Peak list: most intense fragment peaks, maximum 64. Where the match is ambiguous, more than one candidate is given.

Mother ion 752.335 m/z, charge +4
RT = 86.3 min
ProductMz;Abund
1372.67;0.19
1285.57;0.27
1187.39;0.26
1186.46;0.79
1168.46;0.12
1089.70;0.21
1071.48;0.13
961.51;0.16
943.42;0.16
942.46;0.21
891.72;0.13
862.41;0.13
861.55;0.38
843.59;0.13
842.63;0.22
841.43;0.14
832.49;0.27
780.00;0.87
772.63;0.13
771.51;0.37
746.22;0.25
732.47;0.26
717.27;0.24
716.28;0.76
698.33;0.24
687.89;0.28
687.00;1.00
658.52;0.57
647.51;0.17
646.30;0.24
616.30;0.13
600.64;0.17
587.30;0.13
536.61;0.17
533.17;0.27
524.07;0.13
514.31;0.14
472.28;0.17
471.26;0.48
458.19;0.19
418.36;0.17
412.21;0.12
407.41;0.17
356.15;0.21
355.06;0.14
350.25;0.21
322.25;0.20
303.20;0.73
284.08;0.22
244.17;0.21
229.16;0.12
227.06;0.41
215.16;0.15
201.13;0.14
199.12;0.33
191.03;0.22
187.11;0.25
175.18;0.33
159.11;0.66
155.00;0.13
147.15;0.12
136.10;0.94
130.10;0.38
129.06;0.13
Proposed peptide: EDRWEPEEDVYWGPEQEWLDDKR
Assignment confidence: 0.99
Modified residues: none
Chemical formula: C134H184N34O46
Theoretical neutral mass: 3005.3104 Da
Explained intensity: 59%
Cleavages seen: 18 of 22
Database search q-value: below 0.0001
Source protein: Catalase-peroxidase 1 (katG1, A0R609)
Residues: 194-216
Organism: Mycolicibacterium smegmatis
Labelled peaks: {"y1": 175.18, "y2": 303.20, "y3": 418.36, "y4": 533.17, "y5": 646.30, "y6": 832.49, "y7": 961.51, "y10++": 658.52, "y11": 1372.67, "y11++": 687.00, "y12++": 780.00, "y13++": 861.55, "b3++": 201.13, "b4": 587.30, "b5": 716.28, "b6++": 407.41, "b7": 942.46, "b8": 1071.48, "b9": 1186.46, "b10": 1285.57, "b2-H2O": 227.06, "b5-H2O": 698.33, "b9-H2O": 1168.46, "imm Y": 136.10, "imm W": 159.11, "b5 iso1": 717.27, "b9 iso1": 1187.39}

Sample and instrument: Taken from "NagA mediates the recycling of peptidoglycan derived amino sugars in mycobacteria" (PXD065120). The sample comes from Mycolicibacterium smegmatis. Experimental condition: material: whole cells; medium: Middlebrook 7H9; time: mid-exponential phase (OD600 0.8); genotype: wild type. Enzyme: trypsin. Mass spectrometer: Orbitrap Fusion. Fragment m/z values are accurate only to about 0.5.